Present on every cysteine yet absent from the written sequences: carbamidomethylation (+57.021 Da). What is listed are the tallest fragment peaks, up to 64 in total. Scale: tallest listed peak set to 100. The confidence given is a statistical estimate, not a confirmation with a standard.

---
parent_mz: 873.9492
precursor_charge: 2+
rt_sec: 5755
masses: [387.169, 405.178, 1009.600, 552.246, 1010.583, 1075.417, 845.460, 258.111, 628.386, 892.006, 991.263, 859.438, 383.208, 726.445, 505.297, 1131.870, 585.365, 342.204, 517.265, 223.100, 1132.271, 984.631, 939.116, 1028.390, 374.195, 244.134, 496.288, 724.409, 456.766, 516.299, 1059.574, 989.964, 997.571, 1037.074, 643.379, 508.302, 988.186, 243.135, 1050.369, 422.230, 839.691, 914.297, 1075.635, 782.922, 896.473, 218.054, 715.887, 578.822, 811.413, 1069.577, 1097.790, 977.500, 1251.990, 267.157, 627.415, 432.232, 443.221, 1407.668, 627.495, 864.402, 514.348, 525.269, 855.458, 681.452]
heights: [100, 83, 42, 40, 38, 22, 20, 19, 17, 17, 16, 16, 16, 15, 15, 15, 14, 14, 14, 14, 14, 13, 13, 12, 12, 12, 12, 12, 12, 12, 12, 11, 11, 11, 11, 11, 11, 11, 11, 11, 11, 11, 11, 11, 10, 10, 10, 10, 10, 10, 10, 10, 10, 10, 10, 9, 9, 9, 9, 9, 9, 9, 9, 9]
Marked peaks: y6 = 726.45, y7++ = 456.77, y8 = 1009.60, y8++ = 505.30, b3 = 258.11, b4 = 405.18, b5 = 552.25, y4-H2O = 496.29, b4-H2O = 387.17, internal PWV = 383.21
Rank 1: [+27.9949]-AGTFFWPWVIPLER (40%)

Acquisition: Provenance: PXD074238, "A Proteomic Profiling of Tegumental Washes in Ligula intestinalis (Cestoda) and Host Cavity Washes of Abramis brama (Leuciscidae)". Experimental condition: extract: PBS wash with protease inhibitors. The protein sample was treated with trypsin for digestion. Acquisition was done on timsTOF Pro.